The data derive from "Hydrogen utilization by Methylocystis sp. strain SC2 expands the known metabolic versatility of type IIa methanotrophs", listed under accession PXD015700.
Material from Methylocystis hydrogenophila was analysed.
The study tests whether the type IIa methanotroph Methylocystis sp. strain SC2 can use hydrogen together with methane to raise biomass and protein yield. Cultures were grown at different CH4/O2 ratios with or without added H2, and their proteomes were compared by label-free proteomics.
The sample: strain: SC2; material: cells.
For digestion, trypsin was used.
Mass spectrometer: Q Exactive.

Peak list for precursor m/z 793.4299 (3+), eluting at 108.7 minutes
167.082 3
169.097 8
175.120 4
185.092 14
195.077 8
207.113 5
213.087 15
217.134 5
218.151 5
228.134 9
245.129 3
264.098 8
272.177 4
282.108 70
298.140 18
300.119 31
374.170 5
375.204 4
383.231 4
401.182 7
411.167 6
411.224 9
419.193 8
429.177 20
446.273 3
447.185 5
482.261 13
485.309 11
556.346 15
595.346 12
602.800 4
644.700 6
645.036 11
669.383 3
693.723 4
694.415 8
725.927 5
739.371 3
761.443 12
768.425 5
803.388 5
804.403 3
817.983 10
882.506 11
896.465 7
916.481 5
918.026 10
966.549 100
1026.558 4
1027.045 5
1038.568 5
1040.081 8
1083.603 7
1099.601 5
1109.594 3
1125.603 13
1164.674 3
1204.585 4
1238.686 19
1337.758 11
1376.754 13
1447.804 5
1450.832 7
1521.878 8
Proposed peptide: DPSFPAEIALVLSNRPDAPGLAK - 0.99
Modifications: none
Elemental formula: C107H172N28O33
Mass error: +1.6 ppm
Cleavages seen: 16 of 22
Protein: Phosphoribosylglycinamide formyltransferase (purN, A0ABX6EKP6)
Residues the ladder does not order: D1-P2, N14-R15, P16-D17, P19-L21, A22-K23
Peaks accounted for: int(PA) at 169.097 | a2 at 185.092 | b2-18 at 195.077 | b2 at 213.087 | int(FP-28) at 217.134 | y2 at 218.151 | int(FP) at 245.129 | b3-18 at 282.108 | int(PAE) at 298.140 | b3 at 300.119 | int(PAEI) at 411.224 | a4 at 419.193 | b4-18 at 429.177 | b4 at 447.185 | int(PAEIA) at 482.261 | y5 at 485.309 | y6 at 556.346 | int(PAEIAL) at 595.346 | y13(2+) at 669.383 | y20(3+) at 693.723 | y14(2+) at 725.927 | y15(2+) at 761.443 | y8 at 768.425 | y16(2+) at 817.983 | y17(2+) at 882.506 | y18(2+) at 918.026 | y19(2+) at 966.549 | y10 at 1038.568 | y20(2+) at 1040.081 | y21(2+) at 1083.603 | y11 at 1125.603 | y12 at 1238.686 | y13 at 1337.758 | y14 at 1450.832 | y15 at 1521.878